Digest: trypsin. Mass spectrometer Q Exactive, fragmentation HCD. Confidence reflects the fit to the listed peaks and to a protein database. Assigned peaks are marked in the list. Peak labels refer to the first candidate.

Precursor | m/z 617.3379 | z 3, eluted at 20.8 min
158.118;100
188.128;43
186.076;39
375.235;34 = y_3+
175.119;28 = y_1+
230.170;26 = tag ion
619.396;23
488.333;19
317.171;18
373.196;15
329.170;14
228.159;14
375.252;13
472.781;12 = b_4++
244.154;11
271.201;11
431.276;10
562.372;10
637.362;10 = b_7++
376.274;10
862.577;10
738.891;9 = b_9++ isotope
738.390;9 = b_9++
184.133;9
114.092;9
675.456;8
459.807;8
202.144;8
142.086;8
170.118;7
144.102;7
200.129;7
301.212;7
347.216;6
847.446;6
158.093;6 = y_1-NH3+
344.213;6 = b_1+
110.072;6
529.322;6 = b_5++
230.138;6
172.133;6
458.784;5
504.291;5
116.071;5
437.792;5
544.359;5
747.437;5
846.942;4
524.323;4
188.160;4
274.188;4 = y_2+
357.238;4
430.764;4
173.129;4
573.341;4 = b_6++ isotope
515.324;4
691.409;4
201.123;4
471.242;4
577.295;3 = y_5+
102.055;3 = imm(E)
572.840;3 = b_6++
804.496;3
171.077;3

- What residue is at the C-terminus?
  Arginine [R].

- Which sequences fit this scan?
  * (+229.16)-NNK(+229.16)ELSESN(+0.98)TVR (98%)